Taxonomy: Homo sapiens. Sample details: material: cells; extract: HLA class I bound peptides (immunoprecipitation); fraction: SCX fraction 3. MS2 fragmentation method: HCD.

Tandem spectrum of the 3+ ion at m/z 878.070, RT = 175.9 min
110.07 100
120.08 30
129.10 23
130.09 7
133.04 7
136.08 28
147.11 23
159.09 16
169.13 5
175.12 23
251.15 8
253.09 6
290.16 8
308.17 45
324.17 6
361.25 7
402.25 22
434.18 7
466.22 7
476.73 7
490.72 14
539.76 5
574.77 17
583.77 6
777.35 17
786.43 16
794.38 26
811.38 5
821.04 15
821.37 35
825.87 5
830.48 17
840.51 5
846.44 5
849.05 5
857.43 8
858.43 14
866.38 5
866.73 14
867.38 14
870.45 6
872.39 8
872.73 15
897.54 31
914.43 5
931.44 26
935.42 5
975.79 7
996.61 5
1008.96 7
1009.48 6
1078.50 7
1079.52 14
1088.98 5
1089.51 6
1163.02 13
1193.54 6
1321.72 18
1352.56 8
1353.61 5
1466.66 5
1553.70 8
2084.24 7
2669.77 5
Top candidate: GIHFC[Carbamidomethyl]HDLVSLC[Carbamidomethyl]N[Deamidated]FHNYDNLR 98%
Modified residues: carbamidomethylation on C5, carbamidomethylation on C12 and deamidation on N13
Chemical formula: C115H166N34O34S2
Backbone bonds with an ion: 13 of 20
From protein: Glutaminase kidney isoform, mitochondrial (GLS, O94925)
Position in protein: 514-534
Neutral mass: 2631.188 Da
Peak annotations:
110.07 100 Imm-H
120.08 30 Imm-F
129.10 23 unassigned
130.09 7 unassigned
133.04 7 Imm-C(cam)
136.08 28 Imm-Y
147.11 23 unassigned
159.09 16 unassigned
169.13 5 unassigned
175.12 23 y1
251.15 8 IH internal
253.09 6 HD internal
290.16 8 b3-18
308.17 45 b3
324.17 6 unassigned
361.25 7 unassigned
402.25 22 y3
434.18 7 b7^2+
466.22 7 y7^2+
476.73 7 unassigned
490.72 14 b8^2+
539.76 5 y8^2+
574.77 17 b10-18^2+
583.77 6 b10^2+
777.35 17 y12^2+
786.43 16 unassigned
794.38 26 y6
811.38 5 unassigned
821.04 15 unassigned
821.37 35 y19^3+
825.87 5 unassigned
830.48 17 unassigned
840.51 5 unassigned
846.44 5 unassigned
849.05 5 unassigned
857.43 8 unassigned
858.43 14 unassigned
866.38 5 unassigned
866.73 14 unassigned
867.38 14 unassigned
870.45 6 unassigned
872.39 8 precursor-17^3+
872.73 15 precursor-17^3+ 13C
897.54 31 unassigned
914.43 5 unassigned
931.44 26 y7
935.42 5 unassigned
975.79 7 unassigned
996.61 5 unassigned
1008.96 7 unassigned
1009.48 6 y16^2+
1078.50 7 y8
1079.52 14 b9
1088.98 5 unassigned
1089.51 6 unassigned
1163.02 13 y18^2+
1193.54 6 y9
1321.72 18 unassigned
1352.56 8 unassigned
1353.61 5 unassigned
1466.66 5 y11
1553.70 8 y12
2084.24 7 unassigned
2669.77 5 unassigned